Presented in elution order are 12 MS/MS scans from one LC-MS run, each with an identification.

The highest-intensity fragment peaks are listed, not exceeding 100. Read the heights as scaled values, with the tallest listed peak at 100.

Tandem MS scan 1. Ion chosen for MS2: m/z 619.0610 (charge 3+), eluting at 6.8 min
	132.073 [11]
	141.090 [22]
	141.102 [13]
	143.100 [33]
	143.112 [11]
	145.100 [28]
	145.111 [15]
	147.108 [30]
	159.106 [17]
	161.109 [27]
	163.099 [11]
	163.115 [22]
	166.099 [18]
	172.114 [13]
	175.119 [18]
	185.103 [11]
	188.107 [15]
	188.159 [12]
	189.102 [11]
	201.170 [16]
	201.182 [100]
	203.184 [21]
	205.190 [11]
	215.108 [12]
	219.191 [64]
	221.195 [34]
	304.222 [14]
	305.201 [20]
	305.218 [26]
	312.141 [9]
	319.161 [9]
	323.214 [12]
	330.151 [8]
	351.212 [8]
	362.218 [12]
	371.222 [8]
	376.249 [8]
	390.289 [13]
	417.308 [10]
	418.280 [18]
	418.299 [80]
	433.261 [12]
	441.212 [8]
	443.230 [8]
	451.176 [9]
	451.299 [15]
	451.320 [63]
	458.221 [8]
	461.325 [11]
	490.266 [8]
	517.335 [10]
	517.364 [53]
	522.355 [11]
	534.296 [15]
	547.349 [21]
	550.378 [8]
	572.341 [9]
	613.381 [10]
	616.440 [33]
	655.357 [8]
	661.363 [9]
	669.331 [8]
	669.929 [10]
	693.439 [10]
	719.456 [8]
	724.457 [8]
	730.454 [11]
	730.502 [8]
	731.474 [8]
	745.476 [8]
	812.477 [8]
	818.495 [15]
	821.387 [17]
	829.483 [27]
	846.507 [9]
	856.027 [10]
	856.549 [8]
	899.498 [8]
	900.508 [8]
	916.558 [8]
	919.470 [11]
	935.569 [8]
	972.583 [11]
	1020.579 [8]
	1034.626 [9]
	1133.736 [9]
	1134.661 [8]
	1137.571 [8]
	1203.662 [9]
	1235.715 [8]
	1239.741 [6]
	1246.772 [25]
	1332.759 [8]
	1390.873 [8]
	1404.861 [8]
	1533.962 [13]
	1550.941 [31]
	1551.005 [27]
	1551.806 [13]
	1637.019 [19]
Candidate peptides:
#1 [iTRAQ8plex]-LVVNQNK[iTRAQ8plex]K[iTRAQ8plex], probability 95%
Explained intensity: 17%; Order not fixed by the main ion series: N4-N6
Matched peaks: b1 = 418.30, y1 = 451.32, b2 = 517.36, prec-NH3³⁺ = 613.38, b3 = 616.44, y6²⁺ = 669.93, y7²⁺ = 719.46, b6 = 972.58, y5 = 1239.74, b7 = 1404.86

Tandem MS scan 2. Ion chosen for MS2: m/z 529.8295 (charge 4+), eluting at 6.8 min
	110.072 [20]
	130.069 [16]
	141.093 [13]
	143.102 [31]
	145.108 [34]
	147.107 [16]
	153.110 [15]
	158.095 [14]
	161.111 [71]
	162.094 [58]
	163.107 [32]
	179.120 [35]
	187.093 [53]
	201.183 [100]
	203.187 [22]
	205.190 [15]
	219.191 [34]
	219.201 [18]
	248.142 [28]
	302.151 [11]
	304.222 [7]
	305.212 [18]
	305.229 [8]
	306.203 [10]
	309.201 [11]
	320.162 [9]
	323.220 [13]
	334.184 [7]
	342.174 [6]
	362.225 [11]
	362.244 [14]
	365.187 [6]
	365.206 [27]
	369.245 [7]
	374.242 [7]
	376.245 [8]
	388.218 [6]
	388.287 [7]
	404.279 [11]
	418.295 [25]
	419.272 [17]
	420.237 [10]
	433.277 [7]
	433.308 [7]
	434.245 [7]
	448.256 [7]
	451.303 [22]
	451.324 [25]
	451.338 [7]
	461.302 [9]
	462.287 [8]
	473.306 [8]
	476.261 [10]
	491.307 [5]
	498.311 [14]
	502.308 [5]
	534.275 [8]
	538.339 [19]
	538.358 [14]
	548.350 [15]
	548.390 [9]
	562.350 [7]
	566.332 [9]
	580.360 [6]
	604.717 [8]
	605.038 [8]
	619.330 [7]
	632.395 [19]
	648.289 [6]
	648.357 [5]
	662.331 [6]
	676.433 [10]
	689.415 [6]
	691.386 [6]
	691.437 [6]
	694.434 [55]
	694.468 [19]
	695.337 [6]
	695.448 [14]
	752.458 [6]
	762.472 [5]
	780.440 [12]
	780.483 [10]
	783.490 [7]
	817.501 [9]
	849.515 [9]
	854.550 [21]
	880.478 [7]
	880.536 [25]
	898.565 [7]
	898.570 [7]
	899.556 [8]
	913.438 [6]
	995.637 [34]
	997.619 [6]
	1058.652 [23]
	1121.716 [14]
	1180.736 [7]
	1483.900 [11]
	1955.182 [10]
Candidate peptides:
#1 [iTRAQ8plex]-LVDGK[iTRAQ8plex]PPPRPK[iTRAQ8plex], probability 90%
Explained intensity: 11%; Order not fixed by the main ion series: V2-D3, P7-P10
Matched peaks: whole tag = 305.21, b1 = 418.30, y1-H2O = 433.31, y1 = 451.32, y6²⁺ = 498.31, b3 = 632.40, b4 = 689.42, y5 = 898.57, y6 = 995.64, b5 = 1121.72

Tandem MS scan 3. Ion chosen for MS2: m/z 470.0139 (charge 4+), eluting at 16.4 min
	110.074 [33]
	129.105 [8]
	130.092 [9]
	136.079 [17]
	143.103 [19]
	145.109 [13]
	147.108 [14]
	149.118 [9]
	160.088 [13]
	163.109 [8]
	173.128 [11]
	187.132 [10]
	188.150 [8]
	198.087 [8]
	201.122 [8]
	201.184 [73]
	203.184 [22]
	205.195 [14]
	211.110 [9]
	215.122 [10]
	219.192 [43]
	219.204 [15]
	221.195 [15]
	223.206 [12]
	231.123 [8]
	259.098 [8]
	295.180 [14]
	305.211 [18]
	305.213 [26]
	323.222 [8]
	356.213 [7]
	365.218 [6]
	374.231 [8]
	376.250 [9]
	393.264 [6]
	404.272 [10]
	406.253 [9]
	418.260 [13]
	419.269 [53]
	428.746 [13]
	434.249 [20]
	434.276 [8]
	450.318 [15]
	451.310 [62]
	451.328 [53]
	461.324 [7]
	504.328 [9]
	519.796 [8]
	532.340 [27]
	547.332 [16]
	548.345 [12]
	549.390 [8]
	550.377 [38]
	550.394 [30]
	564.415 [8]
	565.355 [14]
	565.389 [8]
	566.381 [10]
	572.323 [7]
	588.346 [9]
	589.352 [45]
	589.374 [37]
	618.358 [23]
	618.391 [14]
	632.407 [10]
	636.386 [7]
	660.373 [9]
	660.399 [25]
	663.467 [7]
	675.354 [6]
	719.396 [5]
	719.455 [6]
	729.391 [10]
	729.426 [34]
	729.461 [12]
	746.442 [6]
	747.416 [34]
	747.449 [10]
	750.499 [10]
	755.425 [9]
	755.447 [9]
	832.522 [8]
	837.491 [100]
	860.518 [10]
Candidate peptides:
#1 [iTRAQ8plex]-EIAHTISNAANK[iTRAQ8plex], probability 90%
Explained intensity: 14%; Order not fixed by the main ion series: I6-A9
Matched peaks: whole tag = 305.21, a1 = 406.25, b5²⁺ = 428.75, b1 = 434.25, y1 = 451.31, b7-H2O²⁺ = 519.80, b2 = 547.33, y2 = 565.36, b3 = 618.36, y3 = 636.39, b4 = 755.43

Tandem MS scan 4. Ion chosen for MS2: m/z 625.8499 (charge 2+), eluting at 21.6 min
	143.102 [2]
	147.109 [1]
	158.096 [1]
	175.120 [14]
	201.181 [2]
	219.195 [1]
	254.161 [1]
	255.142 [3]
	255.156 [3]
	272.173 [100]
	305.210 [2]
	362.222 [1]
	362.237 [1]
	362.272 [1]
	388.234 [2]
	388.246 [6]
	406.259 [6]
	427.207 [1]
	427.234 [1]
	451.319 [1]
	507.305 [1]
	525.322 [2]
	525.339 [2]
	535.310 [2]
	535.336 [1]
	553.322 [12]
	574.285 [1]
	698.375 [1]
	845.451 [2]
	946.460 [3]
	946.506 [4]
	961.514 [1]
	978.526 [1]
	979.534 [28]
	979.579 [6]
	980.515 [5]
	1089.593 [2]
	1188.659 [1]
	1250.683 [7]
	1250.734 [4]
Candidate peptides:
#1 [iTRAQ8plex]-TFPTLDPR, probability 95%
Explained intensity: 73%; Order not fixed by the main ion series: P3-D6
Matched peaks: y1 = 175.12, y2-H2O = 254.16, y2-NH3 = 255.14, y2 = 272.17, whole tag = 305.21, b1 = 406.26, a2 = 525.34, b2-H2O = 535.31, b2 = 553.32, y6 = 698.38, y7 = 845.45, b6-H2O = 961.51, b6 = 979.53

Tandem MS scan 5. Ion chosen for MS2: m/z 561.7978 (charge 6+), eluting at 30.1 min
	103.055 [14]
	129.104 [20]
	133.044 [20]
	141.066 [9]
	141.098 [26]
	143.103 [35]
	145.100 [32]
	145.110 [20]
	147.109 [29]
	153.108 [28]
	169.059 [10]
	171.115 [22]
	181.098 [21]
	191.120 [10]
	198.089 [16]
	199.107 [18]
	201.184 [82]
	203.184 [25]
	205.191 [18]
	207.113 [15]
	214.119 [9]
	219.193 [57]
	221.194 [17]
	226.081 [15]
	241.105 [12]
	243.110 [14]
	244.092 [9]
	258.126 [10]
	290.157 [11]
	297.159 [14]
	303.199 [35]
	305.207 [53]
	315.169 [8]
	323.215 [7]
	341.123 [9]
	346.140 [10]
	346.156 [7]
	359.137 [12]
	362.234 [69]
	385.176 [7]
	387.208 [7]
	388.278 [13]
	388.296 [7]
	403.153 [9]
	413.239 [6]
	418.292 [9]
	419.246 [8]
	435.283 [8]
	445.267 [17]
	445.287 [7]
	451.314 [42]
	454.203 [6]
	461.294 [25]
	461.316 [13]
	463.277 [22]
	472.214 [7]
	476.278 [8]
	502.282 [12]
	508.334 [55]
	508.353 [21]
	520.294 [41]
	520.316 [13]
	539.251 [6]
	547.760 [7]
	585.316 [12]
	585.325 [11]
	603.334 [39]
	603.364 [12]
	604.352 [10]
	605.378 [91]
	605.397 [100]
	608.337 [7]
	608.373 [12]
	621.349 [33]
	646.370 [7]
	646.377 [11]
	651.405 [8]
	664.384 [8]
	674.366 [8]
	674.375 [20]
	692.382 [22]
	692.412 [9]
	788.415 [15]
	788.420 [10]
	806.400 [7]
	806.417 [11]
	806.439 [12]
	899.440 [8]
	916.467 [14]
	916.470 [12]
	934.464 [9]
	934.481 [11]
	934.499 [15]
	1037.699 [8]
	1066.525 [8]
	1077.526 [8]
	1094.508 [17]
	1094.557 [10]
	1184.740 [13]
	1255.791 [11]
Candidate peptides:
#1 [iTRAQ8plex]-GTGTANQC[Carbamidomethyl]PTIEGGVESFAFK[iTRAQ8plex]PGK[iTRAQ8plex], probability 99%
Explained intensity: 39%; Order not fixed by the main ion series: P9-F18
Matched peaks: internal-EGG-H2O = 226.08, internal-EGG = 244.09, y3²⁺ = 303.20, whole tag = 305.21, internal-C[Carbamidomethyl]PT-H2O = 341.12, internal-C[Carbamidomethyl]PT = 359.14, b1 = 362.23, a2 = 435.28, b2-H2O = 445.27, y1 = 451.31, b2 = 463.28, b3-H2O = 502.28, y2 = 508.33, b3 = 520.29, b4-H2O = 603.33, y3 = 605.40, b4 = 621.35, internal-AFK[iTRAQ8plex] = 651.41, a5 = 664.38, b5-H2O = 674.38, b5 = 692.38, b6-H2O = 788.42, b6 = 806.44, b7-H2O = 916.47, b7 = 934.48, y4 = 1037.70, b8 = 1094.51, y5 = 1184.74, y6 = 1255.79

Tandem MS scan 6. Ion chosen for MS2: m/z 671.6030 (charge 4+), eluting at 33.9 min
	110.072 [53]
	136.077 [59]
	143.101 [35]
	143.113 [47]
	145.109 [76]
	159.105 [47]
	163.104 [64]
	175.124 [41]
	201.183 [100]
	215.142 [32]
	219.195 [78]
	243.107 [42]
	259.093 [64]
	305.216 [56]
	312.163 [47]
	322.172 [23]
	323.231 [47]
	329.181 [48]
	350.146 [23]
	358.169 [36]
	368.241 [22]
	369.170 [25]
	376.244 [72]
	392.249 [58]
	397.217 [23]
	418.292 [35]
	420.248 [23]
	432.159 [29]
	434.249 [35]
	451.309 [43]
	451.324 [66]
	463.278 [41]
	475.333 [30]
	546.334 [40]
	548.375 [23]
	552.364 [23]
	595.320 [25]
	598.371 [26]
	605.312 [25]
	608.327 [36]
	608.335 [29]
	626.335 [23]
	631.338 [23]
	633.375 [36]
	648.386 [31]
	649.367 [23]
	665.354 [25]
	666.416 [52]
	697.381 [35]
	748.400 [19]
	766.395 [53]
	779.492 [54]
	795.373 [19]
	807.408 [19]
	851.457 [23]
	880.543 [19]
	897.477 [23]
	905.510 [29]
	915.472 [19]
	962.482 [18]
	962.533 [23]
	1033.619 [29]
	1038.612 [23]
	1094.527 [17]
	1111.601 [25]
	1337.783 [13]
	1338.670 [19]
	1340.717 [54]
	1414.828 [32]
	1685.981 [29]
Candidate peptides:
#1 [iTRAQ8plex]-AYSASLTDFGGVGDGTTLNTK[iTRAQ8plex], probability 90%
Explained intensity: 23%; Order not fixed by the main ion series: Y2-S3, S5-D14, G15-T16
Matched peaks: imm. Y = 136.08, internal-TLN = 329.18, b1 = 376.24, y1 = 451.32, y2 = 552.36, b3-H2O = 608.34, b3 = 626.34, y3-H2O = 648.39, y3 = 666.42, b4 = 697.38, b5-H2O = 766.40, y4 = 779.49, y5 = 880.54, y7 = 1038.61

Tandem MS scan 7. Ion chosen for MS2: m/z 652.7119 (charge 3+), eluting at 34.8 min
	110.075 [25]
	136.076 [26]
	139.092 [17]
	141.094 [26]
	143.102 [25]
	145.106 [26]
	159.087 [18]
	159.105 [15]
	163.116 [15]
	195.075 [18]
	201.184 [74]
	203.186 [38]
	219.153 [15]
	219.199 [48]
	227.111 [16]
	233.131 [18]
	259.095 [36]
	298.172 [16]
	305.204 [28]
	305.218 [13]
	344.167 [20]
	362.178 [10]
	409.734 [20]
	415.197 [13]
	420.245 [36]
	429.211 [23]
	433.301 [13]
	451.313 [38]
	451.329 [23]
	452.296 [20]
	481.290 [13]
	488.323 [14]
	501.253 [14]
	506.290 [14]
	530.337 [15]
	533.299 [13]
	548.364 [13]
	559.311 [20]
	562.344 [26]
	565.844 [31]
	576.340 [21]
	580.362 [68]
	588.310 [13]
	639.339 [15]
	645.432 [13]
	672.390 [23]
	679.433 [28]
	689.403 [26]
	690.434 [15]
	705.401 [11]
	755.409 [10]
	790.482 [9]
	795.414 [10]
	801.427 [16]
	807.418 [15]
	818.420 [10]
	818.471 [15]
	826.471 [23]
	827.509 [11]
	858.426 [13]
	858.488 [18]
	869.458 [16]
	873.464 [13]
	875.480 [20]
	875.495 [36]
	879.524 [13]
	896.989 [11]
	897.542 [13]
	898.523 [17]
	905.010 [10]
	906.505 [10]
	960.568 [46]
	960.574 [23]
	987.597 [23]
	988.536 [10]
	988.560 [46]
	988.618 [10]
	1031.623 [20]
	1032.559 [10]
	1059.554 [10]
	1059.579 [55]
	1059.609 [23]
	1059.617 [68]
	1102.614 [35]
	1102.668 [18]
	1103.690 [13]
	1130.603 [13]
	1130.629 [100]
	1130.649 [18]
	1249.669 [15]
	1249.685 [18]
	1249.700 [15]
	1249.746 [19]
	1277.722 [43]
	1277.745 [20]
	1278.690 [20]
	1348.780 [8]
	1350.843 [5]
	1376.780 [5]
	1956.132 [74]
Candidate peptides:
#1 [iTRAQ8plex]-DRLEGLAAFVEK[iTRAQ8plex], probability 99%
Explained intensity: 29%; Order not fixed by the main ion series: L3-E4
Matched peaks: b4²⁺ = 409.73, b1 = 420.25, y1 = 451.31, b2-NH3 = 559.31, y2-H2O = 562.34, b2 = 576.34, y2 = 580.36, b3-NH3 = 672.39, y3 = 679.43, b4-NH3 = 801.43, b4 = 818.47, b5 = 875.50, y5-H2O = 879.52, y5 = 897.54, a6 = 960.57, b6 = 988.56, a7 = 1031.62, b7 = 1059.61, b8 = 1130.65, y9-H2O = 1249.70, b9 = 1277.72, b10 = 1376.78, prec = 1956.13

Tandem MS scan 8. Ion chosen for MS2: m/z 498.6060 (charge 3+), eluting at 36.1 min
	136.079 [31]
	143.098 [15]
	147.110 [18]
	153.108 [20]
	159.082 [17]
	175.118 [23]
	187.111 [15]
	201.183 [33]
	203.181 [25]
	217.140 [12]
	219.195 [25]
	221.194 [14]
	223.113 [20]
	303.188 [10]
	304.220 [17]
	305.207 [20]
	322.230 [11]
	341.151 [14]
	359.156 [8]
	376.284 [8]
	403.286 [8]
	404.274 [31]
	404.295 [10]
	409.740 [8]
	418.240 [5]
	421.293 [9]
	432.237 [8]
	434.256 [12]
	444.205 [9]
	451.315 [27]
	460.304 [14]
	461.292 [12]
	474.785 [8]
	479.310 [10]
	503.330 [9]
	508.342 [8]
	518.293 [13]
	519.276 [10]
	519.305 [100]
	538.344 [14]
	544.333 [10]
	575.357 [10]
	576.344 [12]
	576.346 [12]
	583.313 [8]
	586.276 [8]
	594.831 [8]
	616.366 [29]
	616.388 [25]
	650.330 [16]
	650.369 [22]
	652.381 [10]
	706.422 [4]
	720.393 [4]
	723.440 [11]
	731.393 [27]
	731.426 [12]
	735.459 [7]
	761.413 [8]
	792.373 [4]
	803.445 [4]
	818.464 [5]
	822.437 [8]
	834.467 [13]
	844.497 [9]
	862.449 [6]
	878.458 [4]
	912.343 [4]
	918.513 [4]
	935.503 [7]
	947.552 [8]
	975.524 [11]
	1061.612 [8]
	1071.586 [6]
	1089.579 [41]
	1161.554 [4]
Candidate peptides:
#1 [iTRAQ8plex]-VDMLDGVSVVR, probability 98%
Explained intensity: 23%; Order not fixed by the main ion series: G6-V10
Matched peaks: y1 = 175.12, internal-DGVS = 359.16, a1 = 376.28, b1 = 404.27, b2 = 519.31, y6 = 616.39, y7 = 731.39, y8 = 844.50, b5 = 878.46, y9 = 975.52

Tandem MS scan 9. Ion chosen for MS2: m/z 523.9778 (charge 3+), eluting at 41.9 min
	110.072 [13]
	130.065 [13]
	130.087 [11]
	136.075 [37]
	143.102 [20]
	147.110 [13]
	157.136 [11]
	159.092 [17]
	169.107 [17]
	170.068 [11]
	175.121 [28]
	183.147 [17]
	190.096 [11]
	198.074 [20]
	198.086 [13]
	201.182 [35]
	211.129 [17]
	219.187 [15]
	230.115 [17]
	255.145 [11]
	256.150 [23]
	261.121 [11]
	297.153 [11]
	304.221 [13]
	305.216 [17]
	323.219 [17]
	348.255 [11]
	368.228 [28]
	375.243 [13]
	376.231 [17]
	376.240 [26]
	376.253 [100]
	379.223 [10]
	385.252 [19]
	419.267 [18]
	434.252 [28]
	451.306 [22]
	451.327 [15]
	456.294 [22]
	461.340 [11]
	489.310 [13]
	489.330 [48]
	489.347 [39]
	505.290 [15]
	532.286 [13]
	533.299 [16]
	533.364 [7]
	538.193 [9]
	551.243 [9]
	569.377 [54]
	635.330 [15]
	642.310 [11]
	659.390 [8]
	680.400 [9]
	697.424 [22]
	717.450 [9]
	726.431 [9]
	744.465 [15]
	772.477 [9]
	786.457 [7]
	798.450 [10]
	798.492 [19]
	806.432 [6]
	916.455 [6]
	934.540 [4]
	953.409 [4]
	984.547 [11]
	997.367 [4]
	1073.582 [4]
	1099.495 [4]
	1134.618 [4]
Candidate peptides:
#1 [iTRAQ8plex]-AIPWTQLAPIR, probability 99%
Explained intensity: 34%; Order not fixed by the main ion series: P9-I10
Matched peaks: imm. W = 159.09, y1 = 175.12, a1 = 348.26, y3-NH3 = 368.23, b1 = 376.25, y3 = 385.25, y4 = 456.29, a2 = 461.34, b2 = 489.33, y5 = 569.38, y6-NH3 = 680.40, y6 = 697.42, b4 = 772.48, y7 = 798.49, y8 = 984.55

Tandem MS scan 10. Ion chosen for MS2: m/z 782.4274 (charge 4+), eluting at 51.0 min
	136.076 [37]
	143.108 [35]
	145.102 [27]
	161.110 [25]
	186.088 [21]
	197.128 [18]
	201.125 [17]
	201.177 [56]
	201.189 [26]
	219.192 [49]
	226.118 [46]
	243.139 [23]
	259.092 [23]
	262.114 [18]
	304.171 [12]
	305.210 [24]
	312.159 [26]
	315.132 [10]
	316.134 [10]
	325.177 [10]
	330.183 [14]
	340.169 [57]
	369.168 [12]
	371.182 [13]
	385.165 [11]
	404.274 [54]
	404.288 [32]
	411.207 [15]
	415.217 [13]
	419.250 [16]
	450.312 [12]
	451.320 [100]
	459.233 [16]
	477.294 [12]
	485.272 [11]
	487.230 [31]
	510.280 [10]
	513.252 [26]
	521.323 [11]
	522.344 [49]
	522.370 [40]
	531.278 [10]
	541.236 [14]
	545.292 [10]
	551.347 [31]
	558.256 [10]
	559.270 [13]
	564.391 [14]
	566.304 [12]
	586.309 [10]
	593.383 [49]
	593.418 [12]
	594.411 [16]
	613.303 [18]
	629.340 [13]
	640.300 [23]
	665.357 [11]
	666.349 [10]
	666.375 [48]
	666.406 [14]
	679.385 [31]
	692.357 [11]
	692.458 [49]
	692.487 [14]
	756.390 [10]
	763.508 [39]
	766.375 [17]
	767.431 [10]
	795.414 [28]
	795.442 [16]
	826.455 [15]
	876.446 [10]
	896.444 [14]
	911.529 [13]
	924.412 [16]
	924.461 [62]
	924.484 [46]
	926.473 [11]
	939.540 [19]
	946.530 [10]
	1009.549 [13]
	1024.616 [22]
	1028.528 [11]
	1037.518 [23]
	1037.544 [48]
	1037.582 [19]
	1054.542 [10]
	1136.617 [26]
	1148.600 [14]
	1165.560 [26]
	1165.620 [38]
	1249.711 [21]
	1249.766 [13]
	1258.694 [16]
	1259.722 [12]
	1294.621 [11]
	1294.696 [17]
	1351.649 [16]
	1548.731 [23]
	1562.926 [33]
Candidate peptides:
#1 [iTRAQ8plex]-VFDEELQEGQSLVVPQNFAVAAK[iTRAQ8plex], probability 99%
Explained intensity: 32%; Order not fixed by the main ion series: Q10-V14, P15-Q16, N17-F18
Matched peaks: whole tag = 305.21, b1 = 404.27, y1 = 451.32, internal-PQNF = 487.23, b2 = 551.35, y3 = 593.38, b3 = 666.38, y4 = 692.46, y5 = 763.51, b4 = 795.41, b5 = 924.46, a6 = 1009.55, y7 = 1024.62, b6 = 1037.54, b7-NH3 = 1148.60, b7 = 1165.62, y9 = 1249.71, b8 = 1294.62, b9 = 1351.65, b11-H2O = 1548.73

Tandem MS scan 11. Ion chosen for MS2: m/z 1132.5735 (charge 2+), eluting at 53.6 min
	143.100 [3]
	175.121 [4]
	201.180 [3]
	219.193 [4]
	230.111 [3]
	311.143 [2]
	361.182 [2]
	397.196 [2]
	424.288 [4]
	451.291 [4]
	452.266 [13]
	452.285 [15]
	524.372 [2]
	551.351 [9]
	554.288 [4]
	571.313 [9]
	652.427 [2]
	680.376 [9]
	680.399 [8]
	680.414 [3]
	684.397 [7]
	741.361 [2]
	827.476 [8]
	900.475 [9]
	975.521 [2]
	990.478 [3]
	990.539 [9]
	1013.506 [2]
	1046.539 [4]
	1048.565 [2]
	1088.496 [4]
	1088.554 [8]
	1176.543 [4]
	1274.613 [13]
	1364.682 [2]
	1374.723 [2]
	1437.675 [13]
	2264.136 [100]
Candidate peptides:
#1 [iTRAQ8plex]-FVEFYGEGMSELPLADR, probability 99%
Explained intensity: 76%; Order not fixed by the main ion series: G6-E7, G8-M9, S10-E11, P13-L14, A15-D16
Matched peaks: y1 = 175.12, internal-FY = 311.14, y3 = 361.18, a1 = 424.29, b1 = 452.29, b2 = 551.35, y5-NH3 = 554.29, y5 = 571.31, b3 = 680.40, y6 = 684.40, b4 = 827.48, y8 = 900.48, b5 = 990.54, y9-H2O = 1013.51, y10 = 1088.55, y12 = 1274.61, b9 = 1364.68, y13 = 1437.68, prec = 2264.14

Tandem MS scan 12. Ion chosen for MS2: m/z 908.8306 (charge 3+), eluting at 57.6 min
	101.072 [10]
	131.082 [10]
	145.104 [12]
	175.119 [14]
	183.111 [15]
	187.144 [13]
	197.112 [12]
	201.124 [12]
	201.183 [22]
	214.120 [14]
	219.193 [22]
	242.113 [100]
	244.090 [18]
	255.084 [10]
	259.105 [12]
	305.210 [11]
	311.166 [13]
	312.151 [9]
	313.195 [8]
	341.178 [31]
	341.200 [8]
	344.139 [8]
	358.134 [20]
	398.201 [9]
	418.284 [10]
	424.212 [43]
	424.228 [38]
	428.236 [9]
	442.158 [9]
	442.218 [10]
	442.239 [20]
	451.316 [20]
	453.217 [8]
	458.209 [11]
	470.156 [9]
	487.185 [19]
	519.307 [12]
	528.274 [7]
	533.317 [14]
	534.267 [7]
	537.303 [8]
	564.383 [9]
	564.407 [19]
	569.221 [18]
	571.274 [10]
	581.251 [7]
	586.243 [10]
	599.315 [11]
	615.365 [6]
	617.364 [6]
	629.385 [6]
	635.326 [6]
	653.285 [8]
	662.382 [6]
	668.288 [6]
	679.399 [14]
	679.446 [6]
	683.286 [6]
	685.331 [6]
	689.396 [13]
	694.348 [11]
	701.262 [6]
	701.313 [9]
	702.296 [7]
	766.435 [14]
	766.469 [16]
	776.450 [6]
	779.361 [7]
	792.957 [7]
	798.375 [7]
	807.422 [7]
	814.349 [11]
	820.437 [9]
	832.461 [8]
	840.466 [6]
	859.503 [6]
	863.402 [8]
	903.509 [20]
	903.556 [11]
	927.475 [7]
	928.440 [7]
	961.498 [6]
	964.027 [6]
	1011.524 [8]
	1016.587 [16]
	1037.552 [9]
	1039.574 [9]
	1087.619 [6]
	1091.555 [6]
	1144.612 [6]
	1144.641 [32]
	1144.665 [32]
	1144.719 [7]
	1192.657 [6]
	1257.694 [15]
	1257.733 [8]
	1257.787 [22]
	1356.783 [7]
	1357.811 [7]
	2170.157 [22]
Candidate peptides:
#1 [Acetyl]-AQVTINENEVDIVIGALHSDLK[iTRAQ8plex], probability 99%
Explained intensity: 33%; Order not fixed by the main ion series: A1-Q2, T4-I5, N6-E7, N8-V10, D11-V13, G15-A16, S19-D20
Matched peaks: imm. Q = 101.07, a2 = 214.12, b2 = 242.11, whole tag = 305.21, b3 = 341.18, internal-NEN = 358.13, b4-H2O = 424.21, y1 = 451.32, b5-H2O = 537.30, y2 = 564.41, y9²⁺ = 629.39, y4 = 766.47, y12²⁺ = 792.96, y5 = 903.51, y15²⁺ = 964.03, y6 = 1016.59, y8 = 1144.67, y19²⁺ = 1192.66, y9 = 1257.73, y17 = 2170.16

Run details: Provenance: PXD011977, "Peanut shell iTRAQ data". Sample organism: Arachis hypogaea. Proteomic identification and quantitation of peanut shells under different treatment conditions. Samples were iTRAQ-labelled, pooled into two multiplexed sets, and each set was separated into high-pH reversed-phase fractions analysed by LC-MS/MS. The sample: run type: fraction series; material: shell; extract: high-pH reversed-phase peptide fraction; itraq channels: mixed treatment conditions. Protease: trypsin. The instrument used was TripleTOF 5600.